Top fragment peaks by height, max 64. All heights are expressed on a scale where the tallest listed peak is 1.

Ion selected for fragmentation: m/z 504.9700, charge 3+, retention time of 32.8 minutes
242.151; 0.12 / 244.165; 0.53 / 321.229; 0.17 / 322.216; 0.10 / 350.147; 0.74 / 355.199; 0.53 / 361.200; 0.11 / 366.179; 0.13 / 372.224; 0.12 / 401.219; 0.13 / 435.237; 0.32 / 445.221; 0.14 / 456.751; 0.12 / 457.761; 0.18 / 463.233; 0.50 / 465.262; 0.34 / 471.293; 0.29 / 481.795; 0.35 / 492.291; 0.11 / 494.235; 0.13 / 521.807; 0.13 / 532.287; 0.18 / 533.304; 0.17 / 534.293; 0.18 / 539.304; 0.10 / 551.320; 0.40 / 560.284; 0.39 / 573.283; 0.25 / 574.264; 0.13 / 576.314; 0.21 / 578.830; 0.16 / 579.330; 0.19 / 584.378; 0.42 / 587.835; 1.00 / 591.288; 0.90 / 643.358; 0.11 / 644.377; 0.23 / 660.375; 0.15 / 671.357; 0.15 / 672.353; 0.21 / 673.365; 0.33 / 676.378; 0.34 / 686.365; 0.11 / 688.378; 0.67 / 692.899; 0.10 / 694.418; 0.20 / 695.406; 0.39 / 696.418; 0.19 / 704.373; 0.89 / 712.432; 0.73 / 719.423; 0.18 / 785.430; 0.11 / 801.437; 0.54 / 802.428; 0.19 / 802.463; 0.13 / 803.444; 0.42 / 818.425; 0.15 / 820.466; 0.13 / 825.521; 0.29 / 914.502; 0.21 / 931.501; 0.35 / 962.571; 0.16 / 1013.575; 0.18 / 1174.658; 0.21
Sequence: KPLPDHIQIVQPK
Probability: 0.99
Formula: C70H117N19O18
Calculated monoisotopic mass: 1511.8824 Da
Mass error: +3.8 ppm
Explained intensity: 69%
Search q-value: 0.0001
Measured neutral mass: 1511.888 Da
Marked peaks: [(242.15, "int IQ"), (244.17, "y2"), (321.23, "b3-18"), (322.22, "b3-17"), (350.15, "int PDH"), (355.20, "y3-17"), (366.18, "int DHI"), (372.22, "y3"), (456.75, "b8-17^2"), (463.23, "int LPDH"), (465.26, "b8^2"), (471.29, "y4"), (481.80, "y8^2"), (492.29, "int HIQI"), (494.24, "int DHIQ"), (521.81, "b9^2"), (533.30, "b5-18"), (534.29, "b5-17"), (539.30, "y9^2"), (551.32, "b5"), (560.28, "int PLPDH"), (578.83, "y10-18^2"), (579.33, "y10-18^2 M+1"), (584.38, "y5"), (587.84, "y10^2"), (591.29, "int PDHIQ"), (644.38, "y11^2"), (671.36, "b6-17"), (673.37, "int PLPDHI"), (688.38, "b6"), (692.90, "y12^2"), (695.41, "y6-17"), (704.37, "int PDHIQI"), (712.43, "y6"), (825.52, "y7"), (962.57, "y8"), (1174.66, "y10")]

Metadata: organism=Adineta vaga. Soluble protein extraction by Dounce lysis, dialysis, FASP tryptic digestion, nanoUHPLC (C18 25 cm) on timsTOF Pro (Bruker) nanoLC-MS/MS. Sample conditions: material: whole animal soluble protein extract. The proteins were cleaved with trypsin. Spectra from timsTOF Pro.